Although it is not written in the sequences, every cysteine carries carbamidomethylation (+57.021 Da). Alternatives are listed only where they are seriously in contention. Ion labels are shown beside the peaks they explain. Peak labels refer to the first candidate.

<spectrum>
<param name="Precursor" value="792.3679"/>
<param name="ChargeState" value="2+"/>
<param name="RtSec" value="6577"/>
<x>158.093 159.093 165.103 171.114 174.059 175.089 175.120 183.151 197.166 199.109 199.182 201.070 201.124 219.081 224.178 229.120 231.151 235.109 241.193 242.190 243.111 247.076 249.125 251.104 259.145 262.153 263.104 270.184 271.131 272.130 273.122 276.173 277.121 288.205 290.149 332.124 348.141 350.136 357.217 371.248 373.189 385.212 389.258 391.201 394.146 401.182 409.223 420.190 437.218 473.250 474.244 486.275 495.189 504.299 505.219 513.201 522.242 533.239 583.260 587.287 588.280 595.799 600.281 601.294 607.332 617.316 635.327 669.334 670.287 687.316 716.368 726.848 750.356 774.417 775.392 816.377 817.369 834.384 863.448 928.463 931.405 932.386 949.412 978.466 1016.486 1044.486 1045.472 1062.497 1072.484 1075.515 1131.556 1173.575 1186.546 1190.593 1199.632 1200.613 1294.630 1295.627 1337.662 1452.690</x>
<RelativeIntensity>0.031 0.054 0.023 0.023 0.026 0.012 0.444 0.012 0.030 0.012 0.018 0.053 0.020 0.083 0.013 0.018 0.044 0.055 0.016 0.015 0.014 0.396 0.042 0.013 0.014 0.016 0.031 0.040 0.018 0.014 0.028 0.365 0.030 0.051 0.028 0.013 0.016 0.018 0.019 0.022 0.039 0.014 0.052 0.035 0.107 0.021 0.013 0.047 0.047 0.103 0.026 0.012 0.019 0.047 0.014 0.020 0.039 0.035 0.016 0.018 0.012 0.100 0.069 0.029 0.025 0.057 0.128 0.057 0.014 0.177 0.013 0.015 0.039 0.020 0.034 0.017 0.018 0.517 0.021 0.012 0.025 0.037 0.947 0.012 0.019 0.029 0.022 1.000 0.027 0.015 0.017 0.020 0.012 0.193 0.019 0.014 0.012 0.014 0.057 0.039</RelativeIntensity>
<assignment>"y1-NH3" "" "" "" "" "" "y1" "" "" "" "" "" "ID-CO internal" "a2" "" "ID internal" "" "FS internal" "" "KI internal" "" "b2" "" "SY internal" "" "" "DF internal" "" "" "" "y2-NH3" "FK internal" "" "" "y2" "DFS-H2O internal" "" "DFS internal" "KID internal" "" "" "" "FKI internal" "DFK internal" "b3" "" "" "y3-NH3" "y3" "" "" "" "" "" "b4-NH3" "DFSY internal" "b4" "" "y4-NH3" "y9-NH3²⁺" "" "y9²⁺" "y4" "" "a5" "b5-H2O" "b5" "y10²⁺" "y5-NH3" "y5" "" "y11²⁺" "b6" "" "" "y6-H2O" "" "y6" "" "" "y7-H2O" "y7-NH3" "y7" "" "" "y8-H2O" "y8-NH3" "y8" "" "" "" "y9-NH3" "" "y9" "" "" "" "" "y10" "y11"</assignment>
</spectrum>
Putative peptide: MDFKIDFSYFDR (99%)
PTMs: none
Formula: C74H102N16O21S
Share of listed intensity explained: 81%
Cleavages seen: 11 of 11
Precursor neutral mass: 1582.721 Da
Order not fixed by the main ion series: none

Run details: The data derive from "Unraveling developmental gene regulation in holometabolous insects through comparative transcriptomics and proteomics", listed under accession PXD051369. The biological material was derived from Bombyx mori. Developmental time course of the silkworm Bombyx mori covering egg, larval, pupal and adult stages, profiled by paired proteomics and 3' RNA-seq from the same whole-animal samples. Five pooled replicates per timepoint were measured by label-free single-shot proteomics to characterise stage-specific protein dynamics and compare them with transcripts and with Drosophila melanogaster. Recorded for this sample: material: whole animal; time: egg, freshly laid (white); stage: egg. Digestion of the proteins employed trypsin. How were the spectra acquired? On Orbitrap Exploris 480, using HCD.